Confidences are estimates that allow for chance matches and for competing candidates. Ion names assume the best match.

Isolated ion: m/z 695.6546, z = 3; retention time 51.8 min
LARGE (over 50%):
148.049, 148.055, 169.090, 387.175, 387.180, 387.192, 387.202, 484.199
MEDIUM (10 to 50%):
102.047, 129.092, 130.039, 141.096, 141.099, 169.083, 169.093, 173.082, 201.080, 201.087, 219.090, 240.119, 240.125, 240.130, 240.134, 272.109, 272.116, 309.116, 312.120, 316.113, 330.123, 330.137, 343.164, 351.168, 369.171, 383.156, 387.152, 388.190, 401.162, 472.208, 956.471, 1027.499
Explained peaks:
| m/z | ion |
|---|---|
| 387.192 | y4 |
| 201.087 | y2-H2O |
| 369.171 | y4-H2O |
Candidate: GSKPAAEDAEAEAAAEEAPAAE
Reliability: uncertain
Measured neutral mass: 2083.942 Da

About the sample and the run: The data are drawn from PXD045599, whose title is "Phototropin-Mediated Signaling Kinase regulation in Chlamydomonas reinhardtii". Derived from Chlamydomonas reinhardtii. The digest was prepared with trypsin. Acquisition was done on TripleTOF 5600.